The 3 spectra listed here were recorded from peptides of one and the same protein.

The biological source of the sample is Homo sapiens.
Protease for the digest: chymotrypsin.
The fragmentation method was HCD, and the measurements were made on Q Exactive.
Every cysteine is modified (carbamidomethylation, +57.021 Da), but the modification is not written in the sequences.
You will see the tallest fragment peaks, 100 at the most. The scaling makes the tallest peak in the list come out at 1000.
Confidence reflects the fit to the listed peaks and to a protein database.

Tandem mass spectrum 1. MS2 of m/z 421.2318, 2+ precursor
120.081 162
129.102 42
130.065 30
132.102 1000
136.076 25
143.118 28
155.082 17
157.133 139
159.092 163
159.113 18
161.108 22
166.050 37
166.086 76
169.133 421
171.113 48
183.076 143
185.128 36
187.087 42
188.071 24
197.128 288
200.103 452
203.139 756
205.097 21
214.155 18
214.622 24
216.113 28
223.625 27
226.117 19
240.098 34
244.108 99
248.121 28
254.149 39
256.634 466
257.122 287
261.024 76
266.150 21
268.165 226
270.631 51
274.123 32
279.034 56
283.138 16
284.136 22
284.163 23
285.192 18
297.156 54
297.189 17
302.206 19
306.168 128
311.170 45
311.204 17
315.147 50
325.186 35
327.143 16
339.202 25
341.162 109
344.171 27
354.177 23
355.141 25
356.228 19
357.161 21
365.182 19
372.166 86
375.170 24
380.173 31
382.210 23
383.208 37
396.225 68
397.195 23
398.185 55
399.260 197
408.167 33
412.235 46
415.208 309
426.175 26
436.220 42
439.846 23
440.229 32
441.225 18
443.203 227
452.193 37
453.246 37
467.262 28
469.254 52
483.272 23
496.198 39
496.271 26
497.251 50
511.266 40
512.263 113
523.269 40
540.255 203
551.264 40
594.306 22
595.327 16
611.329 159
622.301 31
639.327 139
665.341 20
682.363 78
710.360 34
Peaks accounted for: {"y1 +L": 132.102, "y2 +A": 203.139, "y3 +V": 302.206, "y4 +P": 399.260, "b2 +AQ": 200.103, "b3 +G": 257.122, "b4 +W": 443.203, "b5 +P": 540.255, "b6 +V": 639.327, "b7 +A": 710.360, "y2-H2O": 185.128, "b2-NH3": 183.076, "b3-NH3": 240.098, "b4-NH3": 426.175, "b6-NH3": 622.301, "a4": 415.208, "a5": 512.263, "a6": 611.329, "a7": 682.363, "int VA-CO": 143.118, "int PV-CO": 169.133, "int VA": 171.113, "int PV": 197.128, "int GW-CO": 216.113, "int GW": 244.108, "int PVA": 268.165, "int GWP": 341.162, "int QGW": 372.166, "int WPV": 383.208, "int GWPV": 440.229, "W immonium": 159.092}
Candidate: AQGWPVAL
Match confidence: 99%

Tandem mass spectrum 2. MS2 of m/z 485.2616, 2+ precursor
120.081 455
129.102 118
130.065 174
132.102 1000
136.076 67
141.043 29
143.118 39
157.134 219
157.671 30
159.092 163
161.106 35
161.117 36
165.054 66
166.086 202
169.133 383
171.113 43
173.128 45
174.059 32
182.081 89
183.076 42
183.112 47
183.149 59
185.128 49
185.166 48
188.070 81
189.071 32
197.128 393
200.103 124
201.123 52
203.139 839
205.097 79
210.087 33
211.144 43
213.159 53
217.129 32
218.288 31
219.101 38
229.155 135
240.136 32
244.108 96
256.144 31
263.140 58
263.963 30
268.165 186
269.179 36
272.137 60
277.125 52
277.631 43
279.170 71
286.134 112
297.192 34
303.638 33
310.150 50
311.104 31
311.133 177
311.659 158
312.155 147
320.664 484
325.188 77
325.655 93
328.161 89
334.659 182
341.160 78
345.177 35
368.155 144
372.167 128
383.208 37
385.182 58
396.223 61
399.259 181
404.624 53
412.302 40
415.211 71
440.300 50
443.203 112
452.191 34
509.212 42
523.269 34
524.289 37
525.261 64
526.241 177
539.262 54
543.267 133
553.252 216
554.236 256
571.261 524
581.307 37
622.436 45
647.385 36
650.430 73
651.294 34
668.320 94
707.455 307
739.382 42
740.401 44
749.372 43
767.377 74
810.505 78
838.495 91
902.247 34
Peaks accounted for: {"y1 +L": 132.102, "y2 +A": 203.139, "y4 +PV": 399.259, "b2 +QA": 200.103, "b3 +Q": 328.161, "b4 +G": 385.182, "b5 +W": 571.261, "b6 +P": 668.320, "b7 +V": 767.377, "y2-H2O": 185.128, "b2-NH3": 183.076, "b3-H2O": 310.150, "b3-NH3": 311.133, "b4-NH3": 368.155, "b5-H2O": 553.252, "b5-NH3": 554.236, "b7-H2O": 749.372, "a5": 543.267, "int PVA": 268.165, "int GWP": 341.160, "int QGW": 372.167, "int WPV": 383.208, "int AQGW": 443.203, "W immonium": 159.092}
Candidate: QAQGWPVAL
Match confidence: 99%

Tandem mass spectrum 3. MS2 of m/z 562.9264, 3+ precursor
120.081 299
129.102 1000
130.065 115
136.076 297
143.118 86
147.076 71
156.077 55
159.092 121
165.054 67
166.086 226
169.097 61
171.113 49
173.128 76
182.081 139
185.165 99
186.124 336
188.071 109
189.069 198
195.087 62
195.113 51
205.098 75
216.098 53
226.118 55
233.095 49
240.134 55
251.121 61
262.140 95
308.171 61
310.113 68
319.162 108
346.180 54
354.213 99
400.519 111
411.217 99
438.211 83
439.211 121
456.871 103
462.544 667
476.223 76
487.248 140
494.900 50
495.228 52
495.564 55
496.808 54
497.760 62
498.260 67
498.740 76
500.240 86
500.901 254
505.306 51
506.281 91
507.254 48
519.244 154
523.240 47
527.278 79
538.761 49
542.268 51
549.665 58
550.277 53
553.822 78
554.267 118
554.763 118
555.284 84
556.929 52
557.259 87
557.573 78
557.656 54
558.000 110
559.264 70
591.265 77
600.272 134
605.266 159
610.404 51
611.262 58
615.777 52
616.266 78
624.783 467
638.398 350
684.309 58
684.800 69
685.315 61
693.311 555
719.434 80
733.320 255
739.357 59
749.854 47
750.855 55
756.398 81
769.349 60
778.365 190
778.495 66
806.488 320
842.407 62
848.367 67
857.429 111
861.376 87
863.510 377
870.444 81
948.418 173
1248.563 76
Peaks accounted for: {"y1 +W": 205.098, "y3 +RD": 476.223, "y4 +E": 605.266, "y5 +Q": 733.320, "y6 +Q": 861.376, "y7 +S": 948.418, "y8++ +K": 538.761, "y10 +GD": 1248.563, "y10++": 624.783, "y11++ +H": 693.311, "y11+++": 462.544, "y12++ +I": 749.854, "y12+++": 500.240, "y13++ +G": 778.365, "y13+++": 519.244, "b2 +MG": 189.069, "b4 +IH": 439.211, "b6 +GD": 611.262, "b7 +K": 739.357, "y10-H2O++": 615.777, "y10-NH3++": 616.266, "y11-H2O++": 684.309, "y11-NH3++": 684.800, "y13-H2O++": 769.349, "a4": 411.217, "p-H2O+++": 556.929, "p-NH3+++": 557.259, "int GIH": 308.171, "int HGD": 310.113, "int HGDK": 438.211, "int QQER": 542.268, "W immonium": 159.092}
Candidate: MGIHGDKSQQERDW
Match confidence: 99%

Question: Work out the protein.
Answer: Probable ATP-dependent RNA helicase DDX5 (DDX5, P17844).

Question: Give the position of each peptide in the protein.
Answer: QAQGWPVAL (121-129), AQGWPVAL (122-129), MGIHGDKSQQERDW (369-382).

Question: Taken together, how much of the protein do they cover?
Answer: Sequence coverage is 4% (23 of 614 residues).